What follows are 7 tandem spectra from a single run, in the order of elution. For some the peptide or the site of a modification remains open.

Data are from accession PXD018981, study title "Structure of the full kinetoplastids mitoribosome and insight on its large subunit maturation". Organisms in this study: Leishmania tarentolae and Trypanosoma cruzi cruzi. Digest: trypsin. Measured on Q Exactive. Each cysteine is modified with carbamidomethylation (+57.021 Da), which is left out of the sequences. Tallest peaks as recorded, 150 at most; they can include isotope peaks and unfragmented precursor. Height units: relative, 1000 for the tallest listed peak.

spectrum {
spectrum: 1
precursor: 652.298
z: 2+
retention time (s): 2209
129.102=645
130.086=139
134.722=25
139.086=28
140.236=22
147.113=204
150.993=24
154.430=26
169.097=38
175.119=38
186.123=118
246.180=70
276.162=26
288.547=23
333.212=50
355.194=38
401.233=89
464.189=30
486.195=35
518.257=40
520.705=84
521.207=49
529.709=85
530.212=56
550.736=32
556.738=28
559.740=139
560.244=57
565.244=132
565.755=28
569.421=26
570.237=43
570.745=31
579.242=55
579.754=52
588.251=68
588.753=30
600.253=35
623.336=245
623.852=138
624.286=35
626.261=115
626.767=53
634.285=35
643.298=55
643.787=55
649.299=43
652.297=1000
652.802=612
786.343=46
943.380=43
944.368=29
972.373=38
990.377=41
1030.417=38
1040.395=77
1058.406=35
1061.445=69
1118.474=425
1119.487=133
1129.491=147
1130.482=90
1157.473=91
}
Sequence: no reliable match

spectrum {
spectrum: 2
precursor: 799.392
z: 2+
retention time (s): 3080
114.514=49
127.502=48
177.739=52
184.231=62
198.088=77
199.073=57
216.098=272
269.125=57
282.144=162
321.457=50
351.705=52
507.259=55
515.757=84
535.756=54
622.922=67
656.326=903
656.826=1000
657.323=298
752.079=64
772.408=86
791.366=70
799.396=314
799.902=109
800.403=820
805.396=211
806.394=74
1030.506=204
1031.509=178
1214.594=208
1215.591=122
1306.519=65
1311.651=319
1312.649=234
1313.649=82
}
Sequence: NTAPPSPQPNYQQR, strong
Matched intensity: 77%
Order taken from the database: N1-T2, P5-S6, P7-Q8, P9-R14
Interpreted peaks: 198.09 b2-H2O, 199.07 b2-NH3, 216.10 b2, 269.13 b3-H2O, 282.14 PPS internal, 507.26 PPSPQ internal, 515.76 y8(2+), 656.33 y11(2+), 656.83 y11(2+)+i, 657.32 y11(2+)+2i, 799.40 precursor(2+), 799.90 precursor(2+)+i, 805.40 y6, 806.39 y6+i, 1030.51 y8, 1031.51 y8+i, 1214.59 y10, 1215.59 y10+i, 1311.65 y11, 1312.65 y11+i, 1313.65 y11+2i

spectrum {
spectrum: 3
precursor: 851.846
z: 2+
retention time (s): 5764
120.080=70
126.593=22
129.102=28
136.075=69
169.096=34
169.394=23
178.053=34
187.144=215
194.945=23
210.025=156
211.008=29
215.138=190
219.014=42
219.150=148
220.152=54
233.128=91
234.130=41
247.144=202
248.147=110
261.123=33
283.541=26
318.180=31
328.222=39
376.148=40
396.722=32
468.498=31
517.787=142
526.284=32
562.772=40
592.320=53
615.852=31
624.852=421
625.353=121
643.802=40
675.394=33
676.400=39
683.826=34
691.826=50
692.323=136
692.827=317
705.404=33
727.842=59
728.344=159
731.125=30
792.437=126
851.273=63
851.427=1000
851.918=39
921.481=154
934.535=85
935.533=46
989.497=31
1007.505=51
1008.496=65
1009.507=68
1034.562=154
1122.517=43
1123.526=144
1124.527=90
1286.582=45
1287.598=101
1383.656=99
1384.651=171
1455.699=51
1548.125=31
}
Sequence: none found

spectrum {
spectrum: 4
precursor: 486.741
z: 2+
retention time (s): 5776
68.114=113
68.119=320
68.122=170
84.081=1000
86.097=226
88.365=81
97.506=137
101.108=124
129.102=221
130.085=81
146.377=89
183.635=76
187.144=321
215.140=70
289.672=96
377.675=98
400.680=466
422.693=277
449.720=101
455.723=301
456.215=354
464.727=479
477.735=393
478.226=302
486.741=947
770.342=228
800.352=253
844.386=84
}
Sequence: none found

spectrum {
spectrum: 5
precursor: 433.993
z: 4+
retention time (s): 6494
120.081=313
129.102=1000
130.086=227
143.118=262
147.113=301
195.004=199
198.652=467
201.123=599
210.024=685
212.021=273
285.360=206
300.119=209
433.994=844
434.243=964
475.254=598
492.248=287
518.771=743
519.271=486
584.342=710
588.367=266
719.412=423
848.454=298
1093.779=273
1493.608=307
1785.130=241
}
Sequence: no reliable match

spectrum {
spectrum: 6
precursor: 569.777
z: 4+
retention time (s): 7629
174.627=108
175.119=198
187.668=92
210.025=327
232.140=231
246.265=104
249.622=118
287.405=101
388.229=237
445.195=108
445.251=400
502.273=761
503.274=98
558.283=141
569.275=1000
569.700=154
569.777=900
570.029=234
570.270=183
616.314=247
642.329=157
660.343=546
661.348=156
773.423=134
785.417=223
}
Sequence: no peptide assigned

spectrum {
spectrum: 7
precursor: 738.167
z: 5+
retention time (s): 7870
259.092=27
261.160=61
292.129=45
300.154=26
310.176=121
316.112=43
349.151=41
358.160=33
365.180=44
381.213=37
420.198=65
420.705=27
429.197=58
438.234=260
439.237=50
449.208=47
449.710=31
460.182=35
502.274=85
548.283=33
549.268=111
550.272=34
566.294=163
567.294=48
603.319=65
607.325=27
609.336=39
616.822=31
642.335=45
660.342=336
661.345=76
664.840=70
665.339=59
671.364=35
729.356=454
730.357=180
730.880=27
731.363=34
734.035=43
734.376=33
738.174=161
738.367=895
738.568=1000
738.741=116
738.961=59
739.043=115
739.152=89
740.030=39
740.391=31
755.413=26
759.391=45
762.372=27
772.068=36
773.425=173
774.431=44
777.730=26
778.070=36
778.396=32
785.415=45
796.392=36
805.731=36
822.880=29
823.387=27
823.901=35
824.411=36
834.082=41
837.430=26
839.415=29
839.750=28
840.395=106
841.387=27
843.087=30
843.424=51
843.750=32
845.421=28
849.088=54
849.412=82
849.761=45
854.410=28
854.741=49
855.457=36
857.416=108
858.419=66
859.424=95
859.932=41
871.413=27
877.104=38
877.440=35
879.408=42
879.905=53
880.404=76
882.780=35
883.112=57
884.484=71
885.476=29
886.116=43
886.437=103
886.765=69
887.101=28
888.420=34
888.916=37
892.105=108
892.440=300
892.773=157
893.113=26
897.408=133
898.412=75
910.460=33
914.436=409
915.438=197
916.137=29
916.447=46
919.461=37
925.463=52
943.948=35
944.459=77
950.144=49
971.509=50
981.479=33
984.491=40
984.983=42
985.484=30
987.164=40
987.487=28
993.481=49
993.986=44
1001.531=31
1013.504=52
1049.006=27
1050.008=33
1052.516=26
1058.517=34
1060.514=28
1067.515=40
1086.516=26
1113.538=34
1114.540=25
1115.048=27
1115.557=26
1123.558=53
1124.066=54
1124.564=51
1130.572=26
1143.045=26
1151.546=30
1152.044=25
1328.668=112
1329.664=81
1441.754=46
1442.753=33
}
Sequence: no reliable match